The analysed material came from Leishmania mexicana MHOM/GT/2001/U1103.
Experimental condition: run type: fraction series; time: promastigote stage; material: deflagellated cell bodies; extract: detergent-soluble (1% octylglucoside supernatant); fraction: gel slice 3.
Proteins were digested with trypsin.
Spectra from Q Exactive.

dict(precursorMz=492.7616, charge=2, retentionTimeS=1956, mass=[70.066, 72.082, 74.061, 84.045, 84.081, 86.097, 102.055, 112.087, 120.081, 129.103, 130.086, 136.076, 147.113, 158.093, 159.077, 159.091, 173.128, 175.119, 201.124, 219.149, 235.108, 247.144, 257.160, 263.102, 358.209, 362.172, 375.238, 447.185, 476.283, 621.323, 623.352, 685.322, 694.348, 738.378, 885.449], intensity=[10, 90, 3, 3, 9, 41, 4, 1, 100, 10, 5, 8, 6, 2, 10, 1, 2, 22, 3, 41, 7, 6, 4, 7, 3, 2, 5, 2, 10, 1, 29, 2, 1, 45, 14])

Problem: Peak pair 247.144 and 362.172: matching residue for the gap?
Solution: With a residue mass of 115.027, aspartate (D) matches the gap of 115.028.

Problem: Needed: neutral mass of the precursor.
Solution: 983.509 Da, obtained as 2 × (m/z − 1.00728).

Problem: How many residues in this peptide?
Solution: 8 amino acid residues.

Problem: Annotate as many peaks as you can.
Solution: y1 +R (175.119), y3 +TV (375.238), y4 +T (476.283), y5 +F (623.352), y6 +D (738.378), y7 +F (885.449), b2 +VF (247.144), b3 +D (362.172), y1-NH3 (158.093), y2-NH3 (257.160), y3-NH3 (358.209), a2 (219.149), internal TV-CO (173.128), internal TV (201.124), internal FD-CO (235.108), internal FD (263.102), immonium V (72.082), immonium T (74.061), immonium R-NH3 (112.087), immonium F (120.081)

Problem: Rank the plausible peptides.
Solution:
1. VFDFTTVR (prob. 99%)